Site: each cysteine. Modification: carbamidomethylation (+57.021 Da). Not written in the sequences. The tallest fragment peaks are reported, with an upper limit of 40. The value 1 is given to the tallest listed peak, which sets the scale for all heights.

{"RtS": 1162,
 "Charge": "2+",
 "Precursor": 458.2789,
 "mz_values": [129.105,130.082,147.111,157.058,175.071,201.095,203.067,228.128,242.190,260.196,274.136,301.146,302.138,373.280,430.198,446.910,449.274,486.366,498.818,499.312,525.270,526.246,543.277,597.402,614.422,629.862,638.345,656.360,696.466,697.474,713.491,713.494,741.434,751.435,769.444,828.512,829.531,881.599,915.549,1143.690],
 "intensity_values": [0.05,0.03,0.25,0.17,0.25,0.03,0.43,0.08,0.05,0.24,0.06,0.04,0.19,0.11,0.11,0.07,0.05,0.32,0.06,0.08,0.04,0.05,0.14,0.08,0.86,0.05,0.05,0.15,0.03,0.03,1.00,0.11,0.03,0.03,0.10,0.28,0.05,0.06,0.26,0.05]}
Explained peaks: y1 = 147.111, y2 = 260.196, y3 = 373.280, y4 = 486.366, y5 = 614.422, y6 = 713.491, y7 = 828.512, b2 = 203.067, b3 = 302.138, b4 = 430.198, b5 = 543.277, b6 = 656.360, b7 = 769.444, y5-NH3 = 597.402, y6-NH3 = 696.466, b5-H2O = 525.270, b5-NH3 = 526.246, b6-H2O = 638.345, b7-H2O = 751.435, a2 = 175.071, a3 = 274.136, precursor-H2O^2+ = 449.274, precursor = 915.549
Rank 1: SDVQLILK (0.99)
Modified residues: none
Elemental formula: C41H74N10O13
Theoretical neutral mass: 914.5437 Da
Precursor error: -0.5 ppm
Matched intensity: 83%
Neutral mass: 914.543 Da

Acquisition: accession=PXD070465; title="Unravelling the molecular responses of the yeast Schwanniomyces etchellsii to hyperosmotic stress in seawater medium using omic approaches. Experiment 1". Recorded for this sample: organism: Schwanniomyces etchellsii; strain: CECT 11406; material: yeast cells. Digestion enzyme: trypsin. Spectra from TripleTOF 6600+.